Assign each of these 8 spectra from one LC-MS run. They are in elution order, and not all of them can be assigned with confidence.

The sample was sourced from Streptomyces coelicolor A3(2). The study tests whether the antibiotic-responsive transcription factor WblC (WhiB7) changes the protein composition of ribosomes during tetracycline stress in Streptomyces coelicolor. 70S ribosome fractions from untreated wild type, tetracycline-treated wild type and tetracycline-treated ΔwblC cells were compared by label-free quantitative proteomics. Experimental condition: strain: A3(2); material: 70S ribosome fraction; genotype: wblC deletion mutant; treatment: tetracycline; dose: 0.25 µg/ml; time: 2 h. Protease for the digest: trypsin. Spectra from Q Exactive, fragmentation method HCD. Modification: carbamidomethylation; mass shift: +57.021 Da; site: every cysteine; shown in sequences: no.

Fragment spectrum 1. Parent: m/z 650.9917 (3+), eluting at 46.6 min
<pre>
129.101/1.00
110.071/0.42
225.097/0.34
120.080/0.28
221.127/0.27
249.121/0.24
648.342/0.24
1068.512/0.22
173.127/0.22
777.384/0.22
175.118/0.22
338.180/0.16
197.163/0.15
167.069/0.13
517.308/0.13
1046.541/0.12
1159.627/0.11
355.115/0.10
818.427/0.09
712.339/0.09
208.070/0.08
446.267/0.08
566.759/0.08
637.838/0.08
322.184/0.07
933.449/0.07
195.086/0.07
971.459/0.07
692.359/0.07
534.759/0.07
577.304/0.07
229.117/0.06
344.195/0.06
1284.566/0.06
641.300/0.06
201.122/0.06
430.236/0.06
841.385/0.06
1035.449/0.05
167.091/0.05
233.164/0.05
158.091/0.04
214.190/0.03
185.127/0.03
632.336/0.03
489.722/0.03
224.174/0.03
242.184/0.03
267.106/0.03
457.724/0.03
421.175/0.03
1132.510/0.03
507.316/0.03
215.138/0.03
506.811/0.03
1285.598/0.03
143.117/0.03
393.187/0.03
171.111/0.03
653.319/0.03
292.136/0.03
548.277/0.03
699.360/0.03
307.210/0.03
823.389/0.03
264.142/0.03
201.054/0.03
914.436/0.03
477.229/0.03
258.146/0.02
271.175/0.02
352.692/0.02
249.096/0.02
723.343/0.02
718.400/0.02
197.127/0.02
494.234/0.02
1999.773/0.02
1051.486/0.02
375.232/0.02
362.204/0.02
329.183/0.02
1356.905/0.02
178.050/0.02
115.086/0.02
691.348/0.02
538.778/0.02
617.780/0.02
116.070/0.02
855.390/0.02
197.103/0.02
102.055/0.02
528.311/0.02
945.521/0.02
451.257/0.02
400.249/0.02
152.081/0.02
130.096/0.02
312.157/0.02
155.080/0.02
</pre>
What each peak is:
m/z 175.118: y1 +R
m/z 393.187: y3 +AM[Oxidation]
m/z 494.234: y4 +T
m/z 641.300: y5 +F
m/z 712.339: y6 +A
m/z 841.385: y7 +E
m/z 489.722: y8(2+) +H
m/z 1035.449: y9 +G
m/z 1132.510: y10 +P
m/z 566.759: y10(2+)
m/z 855.390: y15(2+)
m/z 242.184: b2 +KI
m/z 718.400: b6
m/z 158.091: y1-NH3
m/z 430.236: y4-CH4SO
m/z 577.304: y5-CH4SO
m/z 648.342: y6-CH4SO
m/z 777.384: y7-CH4SO
m/z 914.436: y8-CH4SO
m/z 457.724: y8-CH4SO(2+)
m/z 971.459: y9-CH4SO
m/z 1068.512: y10-CH4SO
m/z 534.759: y10-CH4SO(2+)
m/z 823.389: y15-CH4SO(2+)
m/z 224.174: b2-H2O
m/z 214.190: a2
m/z 292.136: int(PGH)
m/z 344.195: int(ITF-H2O)
m/z 362.204: int(ITF)
m/z 477.229: int(TFID)
m/z 102.055: E immonium
m/z 110.071: H immonium
m/z 120.080: F immonium
Proposed peptide: KITFIDTPGHEAFTAM[Oxidation]R
Confidence: confident, 99%
Other candidates: n/a
Error: -7.0 ppm
Cleavages seen: 11 of 16
Organism: Streptomyces coelicolor

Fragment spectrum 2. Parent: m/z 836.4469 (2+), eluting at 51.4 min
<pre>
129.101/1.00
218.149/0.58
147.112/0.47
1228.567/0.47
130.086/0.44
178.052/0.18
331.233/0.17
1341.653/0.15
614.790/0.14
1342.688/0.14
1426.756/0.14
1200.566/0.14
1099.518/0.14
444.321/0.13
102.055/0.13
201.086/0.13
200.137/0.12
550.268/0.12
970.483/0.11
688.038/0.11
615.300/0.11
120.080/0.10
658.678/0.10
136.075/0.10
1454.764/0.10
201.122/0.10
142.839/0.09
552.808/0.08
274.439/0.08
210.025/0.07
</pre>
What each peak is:
m/z 147.112: y1 +K
m/z 218.149: y2 +A
m/z 331.233: y3 +L
m/z 444.321: y4 +L
m/z 970.483: b9
m/z 1099.518: b10 +E
m/z 550.268: b10(2+)
m/z 1228.567: b11 +E
m/z 614.790: b11(2+)
m/z 1341.653: b12 +L
m/z 1454.764: b13 +L
m/z 129.101: y1-H2O
m/z 130.086: y1-NH3
m/z 200.137: y2-H2O
m/z 201.122: y2-NH3
m/z 102.055: E immonium
Proposed peptide: ASELRELGNEELLAK
Confidence: fairly confident, 90%
Other candidates: n/a
Error: -2.8 ppm
Cleavages seen: 6 of 14
Organism: Streptomyces coelicolor

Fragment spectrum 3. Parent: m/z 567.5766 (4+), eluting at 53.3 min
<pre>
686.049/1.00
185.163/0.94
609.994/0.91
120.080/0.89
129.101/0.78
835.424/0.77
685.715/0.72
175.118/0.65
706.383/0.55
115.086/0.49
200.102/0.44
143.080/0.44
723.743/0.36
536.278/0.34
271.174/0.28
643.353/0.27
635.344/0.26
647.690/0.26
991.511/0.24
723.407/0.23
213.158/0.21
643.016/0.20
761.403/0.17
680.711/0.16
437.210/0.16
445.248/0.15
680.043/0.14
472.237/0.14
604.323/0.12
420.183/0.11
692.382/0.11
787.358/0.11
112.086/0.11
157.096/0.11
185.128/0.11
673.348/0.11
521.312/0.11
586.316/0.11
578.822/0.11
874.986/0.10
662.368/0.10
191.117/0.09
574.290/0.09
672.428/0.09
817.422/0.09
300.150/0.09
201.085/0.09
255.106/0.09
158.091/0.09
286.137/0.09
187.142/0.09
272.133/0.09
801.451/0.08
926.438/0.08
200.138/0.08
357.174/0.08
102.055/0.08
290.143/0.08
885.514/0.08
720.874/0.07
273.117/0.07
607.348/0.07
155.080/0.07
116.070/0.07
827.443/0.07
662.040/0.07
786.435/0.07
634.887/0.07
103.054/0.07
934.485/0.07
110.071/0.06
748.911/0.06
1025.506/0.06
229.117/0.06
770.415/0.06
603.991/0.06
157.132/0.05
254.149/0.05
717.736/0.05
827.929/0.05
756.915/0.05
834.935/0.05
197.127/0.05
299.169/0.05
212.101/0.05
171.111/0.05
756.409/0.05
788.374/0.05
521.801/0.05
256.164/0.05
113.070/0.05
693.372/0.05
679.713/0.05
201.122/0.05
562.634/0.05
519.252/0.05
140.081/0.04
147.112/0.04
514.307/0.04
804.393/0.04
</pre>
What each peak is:
m/z 147.112: y1 +K
m/z 801.451: y7
m/z 634.887: y11(2+)
m/z 756.915: y13(2+) +ED
m/z 662.040: y17(3+)
m/z 685.715: y18(3+) +A
m/z 723.407: y19(3+) +I
m/z 213.158: b2 +VI
m/z 129.101: y1-H2O
m/z 874.986: y15-NH3(2+)
m/z 185.163: a2
m/z 102.055: E immonium
m/z 112.086: R-NH3 immonium
m/z 120.080: F immonium
m/z 686.049: y18(3+) iso1
m/z 723.743: y19(3+) iso1
Proposed peptide: VIAAFPREDRVLVEGVNRVK
Confidence: fairly confident, 90%
Other candidates: n/a
Error: -6.0 ppm
Cleavages seen: 7 of 19
Organism: Streptomyces coelicolor
Probably co-isolated: AAGVEAVVFDR, charge 2, m/z 567.30; its peaks: b2 143.080, y1 175.118, b3 200.102, y2 290.143, b4 299.169, y3 437.210, y4 536.278, y5 635.344, y6 706.383, y7 835.424, y9 991.511

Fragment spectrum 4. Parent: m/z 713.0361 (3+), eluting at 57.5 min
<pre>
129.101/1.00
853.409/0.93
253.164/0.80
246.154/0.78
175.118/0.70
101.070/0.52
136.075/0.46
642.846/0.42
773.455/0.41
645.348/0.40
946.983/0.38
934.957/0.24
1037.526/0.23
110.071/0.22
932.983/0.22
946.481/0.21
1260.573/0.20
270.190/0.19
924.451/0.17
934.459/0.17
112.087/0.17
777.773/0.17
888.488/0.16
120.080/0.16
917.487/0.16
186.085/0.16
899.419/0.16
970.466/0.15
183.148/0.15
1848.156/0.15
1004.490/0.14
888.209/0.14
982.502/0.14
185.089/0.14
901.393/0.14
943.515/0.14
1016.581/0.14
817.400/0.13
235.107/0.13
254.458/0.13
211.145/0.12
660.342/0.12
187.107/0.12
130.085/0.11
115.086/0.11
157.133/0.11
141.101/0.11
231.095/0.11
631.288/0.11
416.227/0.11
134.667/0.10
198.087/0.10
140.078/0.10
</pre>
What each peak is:
m/z 175.118: y1 +R
m/z 246.154: y2 +A
m/z 642.846: y12(2+)
m/z 817.400: y15(2+) +YAD
m/z 934.459: y17(2+) +YA
m/z 270.190: b2 +LR
m/z 853.409: b7
m/z 924.451: b8 +A
m/z 1037.526: b9 +L
m/z 946.481: b17(2+)
m/z 899.419: y8-NH3
m/z 970.466: y9-NH3
m/z 253.164: b2-NH3
m/z 416.227: b3-NH3
m/z 235.107: int(YA)
m/z 101.070: Q immonium
m/z 112.087: R-NH3 immonium
m/z 136.075: Y immonium
m/z 934.957: y17(2+) iso1
m/z 946.983: b17(2+) iso1
Proposed peptide: LRYAYADALLAAGREQEAR
Confidence: fairly confident, 90%
Other candidates: n/a
Error: -9.9 ppm
Cleavages seen: 7 of 18
Organism: Streptomyces coelicolor

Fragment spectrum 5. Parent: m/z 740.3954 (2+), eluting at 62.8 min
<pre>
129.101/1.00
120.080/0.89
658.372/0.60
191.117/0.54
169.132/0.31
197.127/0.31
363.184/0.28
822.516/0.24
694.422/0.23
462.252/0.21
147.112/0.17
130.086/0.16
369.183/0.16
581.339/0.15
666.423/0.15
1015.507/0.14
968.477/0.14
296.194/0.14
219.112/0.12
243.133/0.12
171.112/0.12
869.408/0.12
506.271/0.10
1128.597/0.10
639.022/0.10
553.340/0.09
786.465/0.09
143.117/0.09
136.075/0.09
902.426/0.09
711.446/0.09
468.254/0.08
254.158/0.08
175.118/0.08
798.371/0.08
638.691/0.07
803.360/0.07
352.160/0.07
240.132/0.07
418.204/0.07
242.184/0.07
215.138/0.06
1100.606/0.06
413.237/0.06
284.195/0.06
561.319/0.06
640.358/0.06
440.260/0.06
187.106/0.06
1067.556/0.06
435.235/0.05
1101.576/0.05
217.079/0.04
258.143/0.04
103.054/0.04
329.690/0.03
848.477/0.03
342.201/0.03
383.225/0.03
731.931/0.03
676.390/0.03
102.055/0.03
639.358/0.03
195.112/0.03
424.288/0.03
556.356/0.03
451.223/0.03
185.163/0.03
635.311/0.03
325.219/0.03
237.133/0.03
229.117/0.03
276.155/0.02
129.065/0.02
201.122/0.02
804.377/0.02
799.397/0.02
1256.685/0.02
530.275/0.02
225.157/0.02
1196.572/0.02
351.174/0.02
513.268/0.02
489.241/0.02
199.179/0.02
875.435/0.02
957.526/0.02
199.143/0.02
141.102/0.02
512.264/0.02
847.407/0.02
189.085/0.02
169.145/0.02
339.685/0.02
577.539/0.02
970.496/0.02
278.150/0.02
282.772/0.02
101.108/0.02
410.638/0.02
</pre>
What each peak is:
m/z 175.118: y1 +R
m/z 435.235: y3 +PY
m/z 506.271: y4 +A
m/z 635.311: y5 +E
m/z 798.371: y6 +Y
m/z 869.408: y7 +A
m/z 968.477: y8 +V
m/z 1067.556: y9 +V
m/z 1196.572: y10 +E
m/z 171.112: b2 +AV
m/z 284.195: b3 +L
m/z 413.237: b4 +E
m/z 418.204: y3-NH3
m/z 489.241: y4-NH3
m/z 143.117: a2
m/z 102.055: E immonium
m/z 136.075: Y immonium
Proposed peptide: AVLEVVAYEAPYR
Confidence: fairly confident, 90%
Other candidates: n/a
Error: -0.5 ppm
Cleavages seen: 10 of 12
Organism: Streptomyces coelicolor

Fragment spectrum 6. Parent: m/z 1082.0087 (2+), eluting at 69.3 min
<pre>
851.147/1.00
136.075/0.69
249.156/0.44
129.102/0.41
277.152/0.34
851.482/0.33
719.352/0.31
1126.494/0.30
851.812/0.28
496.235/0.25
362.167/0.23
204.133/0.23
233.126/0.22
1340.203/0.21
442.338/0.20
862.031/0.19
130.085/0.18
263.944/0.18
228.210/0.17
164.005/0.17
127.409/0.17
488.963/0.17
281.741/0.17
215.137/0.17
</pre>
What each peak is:
m/z 204.133: y2 +GK
m/z 496.235: y4 +YE
m/z 1126.494: y9
m/z 277.152: b2 +YL
m/z 129.102: y1-H2O
m/z 130.085: y1-NH3
m/z 249.156: a2
m/z 136.075: Y immonium
Proposed peptide: YLAPYTGSAIGQQWMYEGK
Confidence: tentative, 60%
Other candidates: n/a

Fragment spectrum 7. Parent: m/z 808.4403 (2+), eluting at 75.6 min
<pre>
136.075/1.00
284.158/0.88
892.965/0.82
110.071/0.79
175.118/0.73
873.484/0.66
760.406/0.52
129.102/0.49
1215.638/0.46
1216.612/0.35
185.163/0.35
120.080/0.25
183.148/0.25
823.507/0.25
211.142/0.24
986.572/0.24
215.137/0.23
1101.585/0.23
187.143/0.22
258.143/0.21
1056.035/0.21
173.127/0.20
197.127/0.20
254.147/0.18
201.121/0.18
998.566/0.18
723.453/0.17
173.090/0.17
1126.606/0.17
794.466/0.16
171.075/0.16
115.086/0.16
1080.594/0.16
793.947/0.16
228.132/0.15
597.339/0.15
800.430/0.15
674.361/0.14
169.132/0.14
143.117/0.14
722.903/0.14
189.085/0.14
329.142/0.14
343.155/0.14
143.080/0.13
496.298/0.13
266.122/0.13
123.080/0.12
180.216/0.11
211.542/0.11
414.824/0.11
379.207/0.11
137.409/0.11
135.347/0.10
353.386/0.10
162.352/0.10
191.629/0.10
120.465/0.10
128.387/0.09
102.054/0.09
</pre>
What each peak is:
m/z 175.118: y1 +R
m/z 496.298: y4 +HLA
m/z 597.339: y5 +T
m/z 760.406: y6 +Y
m/z 873.484: y7 +L
m/z 986.572: y8 +I
m/z 1101.585: y9 +D
m/z 1215.638: y10 +N
m/z 189.085: b2 +ST
m/z 171.075: b2-H2O
m/z 284.158: b3-H2O
m/z 187.143: int(TL-CO)
m/z 197.127: int(TL-H2O)
m/z 215.137: int(TL)
m/z 329.142: int(VND)
m/z 343.155: int(NDI)
m/z 110.071: H immonium
m/z 136.075: Y immonium
Proposed peptide: STLVNDILYTHLAR
Confidence: confident, 99%
Other candidates: n/a
Error: -4.3 ppm
Cleavages seen: 9 of 13
Organism: Streptomyces coelicolor

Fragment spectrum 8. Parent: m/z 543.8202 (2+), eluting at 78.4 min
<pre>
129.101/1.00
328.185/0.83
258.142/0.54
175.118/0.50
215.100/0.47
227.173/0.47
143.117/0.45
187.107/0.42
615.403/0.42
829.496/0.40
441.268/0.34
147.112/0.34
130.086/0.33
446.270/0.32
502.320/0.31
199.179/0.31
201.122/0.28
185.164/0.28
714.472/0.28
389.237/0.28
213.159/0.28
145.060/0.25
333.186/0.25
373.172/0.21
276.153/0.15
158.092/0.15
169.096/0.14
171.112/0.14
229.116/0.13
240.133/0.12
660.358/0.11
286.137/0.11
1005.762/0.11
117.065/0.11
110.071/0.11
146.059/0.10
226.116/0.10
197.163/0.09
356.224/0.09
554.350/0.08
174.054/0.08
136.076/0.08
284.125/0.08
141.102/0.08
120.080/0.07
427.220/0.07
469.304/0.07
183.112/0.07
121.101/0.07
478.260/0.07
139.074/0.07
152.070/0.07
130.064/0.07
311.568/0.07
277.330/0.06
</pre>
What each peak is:
m/z 147.112: y1 +K
m/z 276.153: y2 +E
m/z 389.237: y3 +L
m/z 502.320: y4 +L
m/z 615.403: y5 +L
m/z 714.472: y6 +V
m/z 829.496: y7 +D
m/z 145.060: b2 +SG
m/z 258.142: b3 +L
m/z 373.172: b4 +D
m/z 129.101: y1-H2O
m/z 130.086: y1-NH3
m/z 240.133: b3-H2O
m/z 117.065: a2
m/z 286.137: int(GLD)
m/z 328.185: int(LDV)
m/z 441.268: int(LDVL)
Proposed peptide: SGLDVLLLEK
Confidence: confident, 99%
Other candidates: n/a
Error: -6.8 ppm
Cleavages seen: 8 of 9
Organism: Streptomyces coelicolor